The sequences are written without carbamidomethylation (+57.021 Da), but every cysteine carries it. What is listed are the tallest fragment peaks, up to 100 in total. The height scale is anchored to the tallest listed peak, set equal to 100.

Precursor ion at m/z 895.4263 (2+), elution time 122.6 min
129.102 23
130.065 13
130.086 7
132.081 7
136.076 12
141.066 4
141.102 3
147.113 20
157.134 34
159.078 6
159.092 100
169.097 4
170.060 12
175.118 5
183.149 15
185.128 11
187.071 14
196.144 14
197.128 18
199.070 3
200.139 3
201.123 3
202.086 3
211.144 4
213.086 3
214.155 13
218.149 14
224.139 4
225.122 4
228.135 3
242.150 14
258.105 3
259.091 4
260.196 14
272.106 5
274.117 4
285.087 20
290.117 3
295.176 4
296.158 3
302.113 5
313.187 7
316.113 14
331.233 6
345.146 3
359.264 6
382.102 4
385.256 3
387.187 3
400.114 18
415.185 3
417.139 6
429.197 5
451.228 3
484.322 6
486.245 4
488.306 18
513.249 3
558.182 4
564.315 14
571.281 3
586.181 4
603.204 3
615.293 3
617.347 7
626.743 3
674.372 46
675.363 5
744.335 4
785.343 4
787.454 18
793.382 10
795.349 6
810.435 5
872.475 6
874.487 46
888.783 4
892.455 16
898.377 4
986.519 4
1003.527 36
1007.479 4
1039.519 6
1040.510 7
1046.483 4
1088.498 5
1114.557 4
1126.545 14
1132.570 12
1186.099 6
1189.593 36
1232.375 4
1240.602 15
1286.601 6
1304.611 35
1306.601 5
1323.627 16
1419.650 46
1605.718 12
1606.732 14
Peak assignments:
147.113,y1 +K
260.196,y2 +L
359.264,y3 +V
488.306,y4 +E
617.347,y5 +E
674.372,y6 +G
787.454,y7 +L
874.487,y8 +S
1003.527,y9 +E
1132.570,y10 +E
1189.593,y11 +G
1304.611,y12 +D
1419.650,y13 +D
1605.718,y14 +W
185.128,b2 +AI
129.102,y1-H2O
130.086,y1-NH3
1114.557,y10-H2O
1286.601,y12-H2O
157.134,a2
187.071,int. GE
201.123,int. SL
259.091,int. EE
274.117,int. WD-CO
302.113,int. WD
316.113,int. GEE
387.187,int. ESLG
417.139,int. WDD
429.197,int. LGEE
159.092,imm. W
1606.732,y14 M+1
Best hit: AIWDDGEESLGEEVLK (confident)
Modified residues: none | Matched intensity: 57% | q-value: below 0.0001 | Protein match: PSMC3 (MEDL_47177, A0A8S3TM25) | Location: 8-23 | Order not fixed by the main ion series: A1-I2

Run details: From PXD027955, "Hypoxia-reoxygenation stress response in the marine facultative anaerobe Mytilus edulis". The specimen is from Mytilus edulis. Sample conditions: material: digestive gland mitochondria; extract: phosphoprotein enrichment; treatment: normoxic control. Proteins were cut into peptides with trypsin. Instrument: Q Exactive.